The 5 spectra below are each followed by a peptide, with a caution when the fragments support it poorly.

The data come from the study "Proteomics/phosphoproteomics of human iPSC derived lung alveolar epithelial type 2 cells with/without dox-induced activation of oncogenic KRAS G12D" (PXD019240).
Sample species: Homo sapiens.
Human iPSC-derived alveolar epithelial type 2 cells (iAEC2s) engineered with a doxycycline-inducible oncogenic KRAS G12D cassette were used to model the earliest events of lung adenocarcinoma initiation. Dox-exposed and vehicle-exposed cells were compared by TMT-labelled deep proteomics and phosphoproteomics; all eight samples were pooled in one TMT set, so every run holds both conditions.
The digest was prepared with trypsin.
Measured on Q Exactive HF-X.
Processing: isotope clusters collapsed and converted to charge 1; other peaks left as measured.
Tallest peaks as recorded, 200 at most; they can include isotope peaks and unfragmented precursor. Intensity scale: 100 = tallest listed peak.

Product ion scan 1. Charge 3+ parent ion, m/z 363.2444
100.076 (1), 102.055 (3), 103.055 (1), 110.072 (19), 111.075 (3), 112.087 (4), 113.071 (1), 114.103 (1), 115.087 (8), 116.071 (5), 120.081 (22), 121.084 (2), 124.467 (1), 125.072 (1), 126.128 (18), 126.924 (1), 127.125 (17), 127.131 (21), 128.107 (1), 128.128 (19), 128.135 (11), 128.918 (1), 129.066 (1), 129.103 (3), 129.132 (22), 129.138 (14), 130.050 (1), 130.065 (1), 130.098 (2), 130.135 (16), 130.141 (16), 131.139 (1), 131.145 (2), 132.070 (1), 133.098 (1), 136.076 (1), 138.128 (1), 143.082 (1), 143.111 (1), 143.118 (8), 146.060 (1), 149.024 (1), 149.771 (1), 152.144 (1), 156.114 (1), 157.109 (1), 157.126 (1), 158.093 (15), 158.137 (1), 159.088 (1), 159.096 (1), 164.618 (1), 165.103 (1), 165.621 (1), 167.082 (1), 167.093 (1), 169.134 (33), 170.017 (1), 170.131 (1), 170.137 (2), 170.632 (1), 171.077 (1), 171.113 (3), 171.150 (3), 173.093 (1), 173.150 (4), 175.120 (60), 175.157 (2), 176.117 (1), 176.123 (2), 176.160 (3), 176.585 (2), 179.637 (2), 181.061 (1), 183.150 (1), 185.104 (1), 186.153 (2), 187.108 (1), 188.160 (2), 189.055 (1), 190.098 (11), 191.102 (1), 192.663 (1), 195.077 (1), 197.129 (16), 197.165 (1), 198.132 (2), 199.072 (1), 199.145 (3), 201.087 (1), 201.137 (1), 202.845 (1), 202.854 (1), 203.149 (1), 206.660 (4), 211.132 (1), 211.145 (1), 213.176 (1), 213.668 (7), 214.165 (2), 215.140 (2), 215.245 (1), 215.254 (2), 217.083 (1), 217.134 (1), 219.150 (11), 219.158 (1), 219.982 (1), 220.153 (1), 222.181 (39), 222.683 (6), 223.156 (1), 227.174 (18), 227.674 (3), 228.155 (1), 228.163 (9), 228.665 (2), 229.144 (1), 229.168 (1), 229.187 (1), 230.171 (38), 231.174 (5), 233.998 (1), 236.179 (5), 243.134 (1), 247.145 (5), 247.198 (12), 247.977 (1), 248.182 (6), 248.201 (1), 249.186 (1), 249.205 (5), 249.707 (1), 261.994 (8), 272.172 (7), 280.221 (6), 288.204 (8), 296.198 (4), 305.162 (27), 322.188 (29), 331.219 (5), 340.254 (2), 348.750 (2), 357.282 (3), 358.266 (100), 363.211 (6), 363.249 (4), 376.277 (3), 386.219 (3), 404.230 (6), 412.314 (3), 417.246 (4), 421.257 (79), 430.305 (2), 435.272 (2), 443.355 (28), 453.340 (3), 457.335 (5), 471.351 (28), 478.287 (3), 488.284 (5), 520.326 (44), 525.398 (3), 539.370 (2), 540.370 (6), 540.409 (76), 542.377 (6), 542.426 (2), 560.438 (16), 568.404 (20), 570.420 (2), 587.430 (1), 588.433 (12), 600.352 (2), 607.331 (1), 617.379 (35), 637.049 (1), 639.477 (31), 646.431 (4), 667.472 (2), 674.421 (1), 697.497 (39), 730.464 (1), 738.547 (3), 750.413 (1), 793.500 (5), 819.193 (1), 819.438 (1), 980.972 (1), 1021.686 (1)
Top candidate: (+229.16)-KIPVVFR [50%]; or K(+229.16)IPVVFR [30%]; or another sequence or form [20%]
Too few site-determining ions to place the modification firmly.
Fragment matches (first sequence):
imm(R-17): 112.087
imm(F): 120.081
imm(F) M+1: 121.084
reporter ion: 126.128
reporter ion: 127.125
reporter ion: 127.131
reporter ion: 128.128
reporter ion: 128.135
reporter ion: 129.132
reporter ion: 129.138
reporter ion: 130.135
reporter ion: 130.141
reporter ion: 131.139
reporter ion: 131.145
y1-18: 157.109
y1-17: 158.093
y1-17 M+1: 159.096
int(PV-28): 169.134
int(PV-28) M+1: 170.137
int(VV-28): 171.150
y1: 175.120
y1 M+1: 176.123
b1^2: 179.637
int(IP-28): 183.150
int(PV): 197.129
int(PV) M+1: 198.132
int(VV): 199.145
y3^2: 211.132
int(IP): 211.145
int(VF-28): 219.150
int(VF-28) M+1: 220.153
b2-18^2: 227.174
b2-18^2 M+1: 227.674
cleaved tag: 230.171
cleaved tag M+1: 231.174
b2^2: 236.179
int(VF): 247.145
int(PVV): 296.198
y2-17: 305.162
y2: 322.188
b1: 358.266
y3-17: 404.230
y3: 421.257
a2: 443.355
b2-18: 453.340
b2: 471.351
y4: 520.326
a3: 540.409
b3: 568.404
y5-17: 600.352
y5: 617.379
a4: 639.477
b4: 667.472
y6: 730.464

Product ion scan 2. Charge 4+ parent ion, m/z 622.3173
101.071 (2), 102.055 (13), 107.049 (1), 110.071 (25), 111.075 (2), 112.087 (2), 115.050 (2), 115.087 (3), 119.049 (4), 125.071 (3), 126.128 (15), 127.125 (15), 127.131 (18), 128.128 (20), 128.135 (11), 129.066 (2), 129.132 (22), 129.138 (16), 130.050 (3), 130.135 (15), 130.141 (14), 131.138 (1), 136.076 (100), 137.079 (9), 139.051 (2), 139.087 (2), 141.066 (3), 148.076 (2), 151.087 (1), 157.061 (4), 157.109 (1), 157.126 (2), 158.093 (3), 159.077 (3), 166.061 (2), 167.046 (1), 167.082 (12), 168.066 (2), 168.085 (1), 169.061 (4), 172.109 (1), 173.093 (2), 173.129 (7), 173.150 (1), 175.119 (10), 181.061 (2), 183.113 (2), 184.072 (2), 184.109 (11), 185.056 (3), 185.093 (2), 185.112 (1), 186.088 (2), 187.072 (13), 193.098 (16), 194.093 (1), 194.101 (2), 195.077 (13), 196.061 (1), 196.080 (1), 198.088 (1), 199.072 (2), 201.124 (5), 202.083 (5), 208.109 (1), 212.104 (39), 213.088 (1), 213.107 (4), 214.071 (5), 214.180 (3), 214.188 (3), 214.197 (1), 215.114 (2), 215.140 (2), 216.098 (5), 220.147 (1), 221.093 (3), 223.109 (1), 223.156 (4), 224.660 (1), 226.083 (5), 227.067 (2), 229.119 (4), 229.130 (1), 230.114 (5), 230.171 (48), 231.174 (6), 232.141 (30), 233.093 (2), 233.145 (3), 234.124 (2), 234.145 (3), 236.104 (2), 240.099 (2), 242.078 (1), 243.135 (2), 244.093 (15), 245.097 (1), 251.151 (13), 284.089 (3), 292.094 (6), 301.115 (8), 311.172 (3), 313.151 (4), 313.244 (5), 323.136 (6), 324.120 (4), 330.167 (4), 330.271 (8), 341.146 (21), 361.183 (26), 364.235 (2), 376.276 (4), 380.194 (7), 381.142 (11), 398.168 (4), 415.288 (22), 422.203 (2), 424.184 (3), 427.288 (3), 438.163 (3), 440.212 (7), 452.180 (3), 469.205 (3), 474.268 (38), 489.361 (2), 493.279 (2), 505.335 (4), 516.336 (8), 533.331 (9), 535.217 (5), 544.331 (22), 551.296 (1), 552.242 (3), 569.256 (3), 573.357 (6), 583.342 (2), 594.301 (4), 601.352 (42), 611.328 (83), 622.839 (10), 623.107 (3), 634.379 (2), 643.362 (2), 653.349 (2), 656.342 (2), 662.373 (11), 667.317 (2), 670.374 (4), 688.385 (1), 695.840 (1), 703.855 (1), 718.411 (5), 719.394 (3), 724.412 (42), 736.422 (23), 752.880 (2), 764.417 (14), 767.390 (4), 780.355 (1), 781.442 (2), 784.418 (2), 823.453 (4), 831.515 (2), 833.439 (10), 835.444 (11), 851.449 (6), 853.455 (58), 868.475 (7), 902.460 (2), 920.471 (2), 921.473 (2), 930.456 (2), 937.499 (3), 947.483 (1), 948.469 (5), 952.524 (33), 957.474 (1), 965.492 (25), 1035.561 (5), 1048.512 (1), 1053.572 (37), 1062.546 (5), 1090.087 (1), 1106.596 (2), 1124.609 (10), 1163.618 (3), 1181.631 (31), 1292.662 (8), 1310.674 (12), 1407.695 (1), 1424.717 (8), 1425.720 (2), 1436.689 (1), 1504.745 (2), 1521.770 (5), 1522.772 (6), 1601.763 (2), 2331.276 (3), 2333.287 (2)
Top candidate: K(+229.16)GEGYSNPNEGATVEIHLEGR [50%]; or (+229.16)-KGEGYSNPNEGATVEIHLEGR [45%]
Too few site-determining ions to place the modification firmly.
Fragment matches (first sequence):
int(GA-28): 101.071
imm(E): 102.055
imm(H): 110.071
imm(H) M+1: 111.075
imm(R-17): 112.087
reporter ion: 126.128
reporter ion: 127.125
reporter ion: 127.131
reporter ion: 128.128
reporter ion: 128.135
int(GA): 129.066
reporter ion: 129.132
reporter ion: 129.138
reporter ion: 130.135
reporter ion: 130.141
reporter ion: 131.138
imm(Y): 136.076
imm(Y) M+1: 137.079
y1-18: 157.109
y1-17: 158.093
int(GE-28): 159.077
int(GE-18): 169.061
int(AT): 173.093
int(TV-28): 173.129
y1: 175.119
int(TV-18): 183.113
int(SN-18): 184.072
int(NP-28): 184.109
int(NP-28) M+1: 185.112
int(GE): 187.072
int(GY-28): 193.098
int(GY-28) M+1: 194.101
int(TV): 201.124
int(SN): 202.083
int(NP): 212.104
int(NP) M+1: 213.107
y2-17: 215.114
int(EI-28): 215.140
int(NE-28): 216.098
int(GY): 221.093
int(IH-28): 223.156
int(NE-18): 226.083
int(VE): 229.119
int(GAT): 230.114
cleaved tag: 230.171
cleaved tag M+1: 231.174
y2: 232.141
y2 M+1: 233.145
int(EI): 243.135
int(NE): 244.093
int(NE) M+1: 245.097
int(IH): 251.151
int(NEG): 301.115
int(PNE-18): 323.136
int(TVE): 330.167
a1: 330.271
int(PNE): 341.146
y3: 361.183
int(IHL): 364.235
int(EIH): 380.194
int(PNEG): 398.168
b2: 415.288
int(PNEGA): 469.205
y4: 474.268
int(EIHL): 493.279
a3: 516.336
b3: 544.331
a4: 573.357
b4-18: 583.342
y5-17: 594.301
b4: 601.352
y5: 611.328
y13-18^2: 703.855
y6: 724.412
a5: 736.422
y14-17^2: 752.880
b5: 764.417
a6: 823.453
b6-18: 833.439
y7-18: 835.444
b6: 851.449
y7: 853.455
a7: 937.499
b7-18: 947.483
b7-17: 948.469
y8: 952.524
b7: 965.492
y9-18: 1035.561
y9: 1053.572
b8: 1062.546
y10-18: 1106.596
y10: 1124.609
y11-18: 1163.618
y11: 1181.631
y12-18: 1292.662
y12: 1310.674
y13-17: 1407.695
y13: 1424.717
y13 M+1: 1425.720
y14-17: 1504.745
y14: 1521.770
y14 M+1: 1522.772

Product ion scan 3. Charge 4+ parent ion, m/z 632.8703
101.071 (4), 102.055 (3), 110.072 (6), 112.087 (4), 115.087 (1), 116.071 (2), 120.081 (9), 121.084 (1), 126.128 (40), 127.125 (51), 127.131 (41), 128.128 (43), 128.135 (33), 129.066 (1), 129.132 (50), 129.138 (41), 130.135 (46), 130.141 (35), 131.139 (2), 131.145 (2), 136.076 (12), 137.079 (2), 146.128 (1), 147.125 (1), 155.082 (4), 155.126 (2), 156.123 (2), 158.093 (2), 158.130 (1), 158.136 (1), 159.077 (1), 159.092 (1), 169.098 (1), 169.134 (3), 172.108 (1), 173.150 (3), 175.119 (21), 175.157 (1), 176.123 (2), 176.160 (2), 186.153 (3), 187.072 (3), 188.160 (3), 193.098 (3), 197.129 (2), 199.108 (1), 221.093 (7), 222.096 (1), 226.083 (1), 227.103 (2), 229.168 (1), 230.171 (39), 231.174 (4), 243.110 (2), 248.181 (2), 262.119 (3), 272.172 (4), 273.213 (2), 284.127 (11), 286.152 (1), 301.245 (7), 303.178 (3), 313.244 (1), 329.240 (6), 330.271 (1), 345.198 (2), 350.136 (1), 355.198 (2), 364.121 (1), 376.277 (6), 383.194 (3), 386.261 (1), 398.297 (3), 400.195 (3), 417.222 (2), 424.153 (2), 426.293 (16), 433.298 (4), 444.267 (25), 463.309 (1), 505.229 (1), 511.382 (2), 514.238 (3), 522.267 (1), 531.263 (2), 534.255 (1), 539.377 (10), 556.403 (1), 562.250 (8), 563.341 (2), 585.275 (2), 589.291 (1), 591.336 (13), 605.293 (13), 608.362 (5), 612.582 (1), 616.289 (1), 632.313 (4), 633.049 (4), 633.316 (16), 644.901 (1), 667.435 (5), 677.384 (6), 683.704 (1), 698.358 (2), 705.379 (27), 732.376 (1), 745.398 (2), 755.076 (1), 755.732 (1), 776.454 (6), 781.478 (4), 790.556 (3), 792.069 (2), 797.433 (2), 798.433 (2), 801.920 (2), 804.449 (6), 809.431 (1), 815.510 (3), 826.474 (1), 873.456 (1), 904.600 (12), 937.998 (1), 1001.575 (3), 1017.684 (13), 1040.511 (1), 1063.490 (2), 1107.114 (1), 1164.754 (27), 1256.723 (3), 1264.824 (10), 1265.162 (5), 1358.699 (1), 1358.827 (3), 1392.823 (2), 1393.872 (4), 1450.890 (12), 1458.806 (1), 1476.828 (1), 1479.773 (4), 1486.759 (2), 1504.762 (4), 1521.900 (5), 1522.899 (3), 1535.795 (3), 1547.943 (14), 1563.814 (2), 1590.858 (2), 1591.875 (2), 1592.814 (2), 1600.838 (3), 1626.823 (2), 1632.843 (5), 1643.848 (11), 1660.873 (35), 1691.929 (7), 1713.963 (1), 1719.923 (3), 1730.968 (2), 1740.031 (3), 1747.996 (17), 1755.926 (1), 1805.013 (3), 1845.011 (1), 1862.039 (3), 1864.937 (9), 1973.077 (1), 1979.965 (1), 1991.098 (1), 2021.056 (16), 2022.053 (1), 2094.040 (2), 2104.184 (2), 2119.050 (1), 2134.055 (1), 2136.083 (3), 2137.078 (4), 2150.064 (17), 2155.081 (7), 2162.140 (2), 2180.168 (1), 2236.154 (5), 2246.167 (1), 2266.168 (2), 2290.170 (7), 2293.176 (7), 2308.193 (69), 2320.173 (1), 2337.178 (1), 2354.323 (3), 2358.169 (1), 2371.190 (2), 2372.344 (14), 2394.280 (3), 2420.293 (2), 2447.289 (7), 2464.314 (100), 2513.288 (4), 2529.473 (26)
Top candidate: (+229.16)-PVIQNPEYK(+229.16)GEWK(+229.16)PR [90%]
Fragment matches:
imm(Q): 101.071
imm(E): 102.055
imm(R-17): 112.087
reporter ion: 126.128
reporter ion: 127.125
reporter ion: 127.131
reporter ion: 128.128
reporter ion: 128.135
reporter ion: 129.132
reporter ion: 129.138
reporter ion: 130.135
reporter ion: 130.141
reporter ion: 131.139
reporter ion: 131.145
imm(Y): 136.076
imm(Y) M+1: 137.079
y1-17: 158.093
imm(W): 159.092
y1: 175.119
y1 M+1: 176.123
cleaved tag: 230.171
cleaved tag M+1: 231.174
y2: 272.172
a2: 398.297
b2: 426.293
a3: 511.382
b3: 539.377
b4: 667.435
b5: 781.478
y4: 815.510
y6: 1001.575
y7: 1358.827
y8: 1521.900
y8 M+1: 1522.899
b11: 1713.963
y10-17: 1730.968
y10: 1747.996
y11-17: 1845.011
y11: 1862.039
y12-17: 1973.077

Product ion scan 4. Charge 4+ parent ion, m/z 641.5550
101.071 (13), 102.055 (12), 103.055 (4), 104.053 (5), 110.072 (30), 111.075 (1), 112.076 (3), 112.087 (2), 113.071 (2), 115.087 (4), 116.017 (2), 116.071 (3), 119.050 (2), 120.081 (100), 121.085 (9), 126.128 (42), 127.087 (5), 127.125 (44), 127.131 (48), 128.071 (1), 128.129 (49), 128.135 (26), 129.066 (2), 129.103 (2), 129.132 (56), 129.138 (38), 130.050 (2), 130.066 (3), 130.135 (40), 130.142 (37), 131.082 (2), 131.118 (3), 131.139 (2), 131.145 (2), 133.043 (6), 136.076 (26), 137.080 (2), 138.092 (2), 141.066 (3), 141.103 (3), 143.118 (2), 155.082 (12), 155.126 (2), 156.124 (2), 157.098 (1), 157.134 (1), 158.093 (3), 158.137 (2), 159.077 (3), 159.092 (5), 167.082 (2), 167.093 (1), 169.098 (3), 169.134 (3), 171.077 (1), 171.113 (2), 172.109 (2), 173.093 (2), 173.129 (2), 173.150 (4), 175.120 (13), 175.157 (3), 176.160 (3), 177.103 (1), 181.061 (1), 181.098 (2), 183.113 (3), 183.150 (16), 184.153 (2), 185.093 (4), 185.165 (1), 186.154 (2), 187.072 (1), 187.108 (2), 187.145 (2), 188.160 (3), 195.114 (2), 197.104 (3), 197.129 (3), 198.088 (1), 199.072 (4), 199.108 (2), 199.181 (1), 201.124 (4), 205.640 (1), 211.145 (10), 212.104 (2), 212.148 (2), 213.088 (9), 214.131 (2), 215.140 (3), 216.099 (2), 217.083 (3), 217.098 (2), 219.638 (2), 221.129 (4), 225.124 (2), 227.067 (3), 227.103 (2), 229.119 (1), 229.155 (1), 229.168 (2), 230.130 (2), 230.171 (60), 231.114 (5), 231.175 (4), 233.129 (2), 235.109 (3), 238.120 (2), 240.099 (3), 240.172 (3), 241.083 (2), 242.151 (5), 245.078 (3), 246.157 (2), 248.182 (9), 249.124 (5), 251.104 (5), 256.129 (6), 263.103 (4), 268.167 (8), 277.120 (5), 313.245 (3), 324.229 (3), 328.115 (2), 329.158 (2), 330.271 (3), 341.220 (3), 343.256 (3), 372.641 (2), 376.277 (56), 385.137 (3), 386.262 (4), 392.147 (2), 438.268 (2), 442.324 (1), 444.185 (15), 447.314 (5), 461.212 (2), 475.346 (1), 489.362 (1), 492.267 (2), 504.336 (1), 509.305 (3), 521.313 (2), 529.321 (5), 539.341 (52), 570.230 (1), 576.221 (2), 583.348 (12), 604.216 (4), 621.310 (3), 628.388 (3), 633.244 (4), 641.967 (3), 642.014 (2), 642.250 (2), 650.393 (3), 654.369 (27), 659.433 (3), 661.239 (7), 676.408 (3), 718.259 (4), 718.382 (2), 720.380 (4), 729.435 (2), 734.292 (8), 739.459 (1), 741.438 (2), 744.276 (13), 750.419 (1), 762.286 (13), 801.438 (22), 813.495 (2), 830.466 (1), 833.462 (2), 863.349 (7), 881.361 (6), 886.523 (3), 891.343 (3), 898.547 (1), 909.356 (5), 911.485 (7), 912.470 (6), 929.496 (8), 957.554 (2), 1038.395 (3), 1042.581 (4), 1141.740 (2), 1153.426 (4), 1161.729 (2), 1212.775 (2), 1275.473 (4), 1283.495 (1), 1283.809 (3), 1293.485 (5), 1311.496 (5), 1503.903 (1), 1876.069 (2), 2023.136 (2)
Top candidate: GRDDC(+57.02)GTFEDTGPLLQFDYK(+229.16) [99%]
Fragment matches:
imm(Q): 101.071
imm(E): 102.055
imm(R-17): 112.087
imm(F): 120.081
imm(F) M+1: 121.085
reporter ion: 126.128
int(GP-28): 127.087
reporter ion: 127.125
reporter ion: 127.131
reporter ion: 128.129
reporter ion: 128.135
reporter ion: 129.132
reporter ion: 129.138
reporter ion: 130.135
reporter ion: 130.142
int(GT-28): 131.082
reporter ion: 131.139
reporter ion: 131.145
imm(C(cam)): 133.043
imm(Y): 136.076
imm(Y) M+1: 137.080
int(GT-18): 141.066
int(GP): 155.082
int(GT): 159.077
int(PL-28): 183.150
int(PL-28) M+1: 184.153
b2-17: 197.104
int(DT-18): 199.072
int(PL): 211.145
int(PL) M+1: 212.148
b2: 214.131
int(DT): 217.083
int(TF-28): 221.129
int(ED-18): 227.067
cleaved tag: 230.171
int(TF-18): 231.114
cleaved tag M+1: 231.175
int(FD-28): 235.109
int(TGP-18): 238.120
int(LQ): 242.151
int(ED): 245.078
int(TF): 249.124
int(TGP): 256.129
int(FD): 263.103
int(GPL): 268.167
int(FE): 277.120
int(PLL): 324.229
b3: 329.158
b7-18^2: 372.641
y1: 376.277
int(FED): 392.147
b4: 444.185
y2: 539.341
a5: 576.221
b5: 604.216
a6: 633.244
y3: 654.369
b6: 661.239
a7: 734.292
b7-18: 744.276
b7: 762.286
y4: 801.438
a8: 881.361
b8-18: 891.343
b8: 909.356
y5-18: 911.485
y5-17: 912.470
y5: 929.496
b9: 1038.395
y6: 1042.581
b10: 1153.426
a12: 1283.495
b12-18: 1293.485
b12: 1311.496

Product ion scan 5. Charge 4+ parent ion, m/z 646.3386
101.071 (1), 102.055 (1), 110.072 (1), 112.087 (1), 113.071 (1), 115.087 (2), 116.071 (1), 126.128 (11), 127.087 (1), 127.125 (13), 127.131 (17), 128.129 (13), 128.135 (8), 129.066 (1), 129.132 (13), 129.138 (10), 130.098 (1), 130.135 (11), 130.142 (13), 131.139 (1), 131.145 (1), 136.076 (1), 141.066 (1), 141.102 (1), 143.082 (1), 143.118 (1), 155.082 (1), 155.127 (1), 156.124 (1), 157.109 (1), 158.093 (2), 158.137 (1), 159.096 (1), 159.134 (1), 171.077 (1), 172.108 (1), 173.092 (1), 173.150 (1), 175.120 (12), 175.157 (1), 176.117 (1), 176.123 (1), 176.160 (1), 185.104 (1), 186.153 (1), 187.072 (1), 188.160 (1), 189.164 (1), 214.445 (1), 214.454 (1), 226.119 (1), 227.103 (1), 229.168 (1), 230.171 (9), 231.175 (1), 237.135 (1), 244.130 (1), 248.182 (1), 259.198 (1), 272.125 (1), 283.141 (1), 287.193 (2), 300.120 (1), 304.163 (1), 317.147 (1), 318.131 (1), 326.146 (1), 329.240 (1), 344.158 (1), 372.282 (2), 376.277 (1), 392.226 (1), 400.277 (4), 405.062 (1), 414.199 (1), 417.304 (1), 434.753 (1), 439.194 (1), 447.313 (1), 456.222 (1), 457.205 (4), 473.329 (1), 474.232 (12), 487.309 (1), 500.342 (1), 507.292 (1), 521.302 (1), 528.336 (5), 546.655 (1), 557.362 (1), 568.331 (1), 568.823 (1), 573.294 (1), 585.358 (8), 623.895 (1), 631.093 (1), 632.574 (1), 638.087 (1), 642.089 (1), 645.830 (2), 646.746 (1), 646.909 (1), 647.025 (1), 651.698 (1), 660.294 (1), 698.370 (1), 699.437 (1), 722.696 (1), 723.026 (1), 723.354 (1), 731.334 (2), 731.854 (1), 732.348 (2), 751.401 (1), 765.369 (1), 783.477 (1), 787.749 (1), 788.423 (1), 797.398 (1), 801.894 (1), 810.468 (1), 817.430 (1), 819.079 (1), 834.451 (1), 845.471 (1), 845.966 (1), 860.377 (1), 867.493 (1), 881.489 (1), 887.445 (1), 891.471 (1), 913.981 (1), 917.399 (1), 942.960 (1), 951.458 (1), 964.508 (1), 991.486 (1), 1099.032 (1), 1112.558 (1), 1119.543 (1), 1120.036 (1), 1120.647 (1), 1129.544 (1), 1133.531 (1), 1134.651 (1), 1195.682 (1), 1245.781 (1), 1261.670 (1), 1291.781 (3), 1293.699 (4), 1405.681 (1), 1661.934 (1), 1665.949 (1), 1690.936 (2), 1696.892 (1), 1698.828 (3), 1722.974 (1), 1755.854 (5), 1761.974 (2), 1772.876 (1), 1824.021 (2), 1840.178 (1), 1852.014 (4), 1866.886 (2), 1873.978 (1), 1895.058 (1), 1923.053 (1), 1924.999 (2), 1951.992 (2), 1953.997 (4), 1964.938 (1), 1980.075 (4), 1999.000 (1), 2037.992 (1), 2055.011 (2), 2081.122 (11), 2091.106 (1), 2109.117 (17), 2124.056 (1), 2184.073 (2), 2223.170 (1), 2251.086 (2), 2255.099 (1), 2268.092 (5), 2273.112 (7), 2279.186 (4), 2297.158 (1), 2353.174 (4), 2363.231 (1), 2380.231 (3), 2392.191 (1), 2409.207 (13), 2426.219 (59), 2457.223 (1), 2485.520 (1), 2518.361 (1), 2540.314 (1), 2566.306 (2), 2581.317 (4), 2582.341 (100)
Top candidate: (+229.16)-GIQGPQGP(+15.99)RGDK(+229.16)GEAGEP(+15.99)GER [50%]; or another sequence or form [50%]
Fragment matches:
imm(Q): 101.071
imm(E): 102.055
imm(R-17): 112.087
reporter ion: 126.128
reporter ion: 127.125
reporter ion: 127.131
reporter ion: 128.129
reporter ion: 128.135
reporter ion: 129.132
reporter ion: 129.138
reporter ion: 130.135
reporter ion: 130.142
reporter ion: 131.139
reporter ion: 131.145
y1-18: 157.109
y1-17: 158.093
y1-17 M+1: 159.096
y1: 175.120
y1 M+1: 176.123
cleaved tag: 230.171
cleaved tag M+1: 231.175
a1: 259.198
int(QGP): 283.141
b1: 287.193
int(GEP(+15.99)): 300.120
y2: 304.163
y3-17: 344.158
a2: 372.282
b2: 400.277
y4-18: 456.222
y4-17: 457.205
y4: 474.232
a3: 500.342
b3: 528.336
a4: 557.362
b4-17: 568.331
b9^2: 568.823
b4: 585.358
precursor-17^4: 642.089
y6: 660.294
y7: 731.334
b6: 810.468
y8: 860.377
b7: 867.493
y9: 917.399
b12: 1665.949
y14-17: 1698.828
b13: 1722.974
y15-17: 1755.854
y15: 1772.876
a14: 1824.021
b14: 1852.014
a15: 1895.058
b15: 1923.053
b16: 1980.075
y18-17: 2037.992
y18: 2055.011
a17: 2081.122
b17-18: 2091.106
b17: 2109.117
b19: 2279.186
precursor: 2582.341